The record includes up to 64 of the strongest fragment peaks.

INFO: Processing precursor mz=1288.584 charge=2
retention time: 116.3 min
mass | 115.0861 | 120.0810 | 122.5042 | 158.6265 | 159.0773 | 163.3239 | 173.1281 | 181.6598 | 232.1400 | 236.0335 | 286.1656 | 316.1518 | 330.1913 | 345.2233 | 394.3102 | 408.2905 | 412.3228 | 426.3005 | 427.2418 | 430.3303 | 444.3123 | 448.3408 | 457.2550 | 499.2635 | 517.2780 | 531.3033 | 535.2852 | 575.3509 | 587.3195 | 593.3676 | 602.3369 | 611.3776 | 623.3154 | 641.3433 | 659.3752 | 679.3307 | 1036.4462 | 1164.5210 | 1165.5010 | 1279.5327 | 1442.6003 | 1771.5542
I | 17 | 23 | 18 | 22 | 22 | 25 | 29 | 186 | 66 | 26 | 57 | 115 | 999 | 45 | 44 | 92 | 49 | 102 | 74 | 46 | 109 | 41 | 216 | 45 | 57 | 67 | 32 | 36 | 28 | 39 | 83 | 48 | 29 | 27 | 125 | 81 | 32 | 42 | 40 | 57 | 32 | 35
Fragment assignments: y2 at 232.1400, y3 at 345.2233, y4 at 531.3033, y5 at 602.3369, y10 at 1164.5210, y11 at 1279.5327, y12 at 1442.6003, b3 at 316.1518, a2 at 173.1281, imm(F) at 120.0810
Top hit: SLDLFTEITNYDESAC[Carbamidomethyl]DAWIGR [probable]
Mods: carbamidomethylation on C16 | Calculated monoisotopic mass: 2575.1537 Da | Matched intensity: 17% | Bonds covered: 8 of 21 | Precursor neutral mass: 2575.153 Da

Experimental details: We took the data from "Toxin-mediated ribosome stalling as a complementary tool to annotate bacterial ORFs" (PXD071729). The sample originates from Mycobacterium tuberculosis H37Rv. Proteolytic enzyme: trypsin. Measured on Orbitrap Eclipse.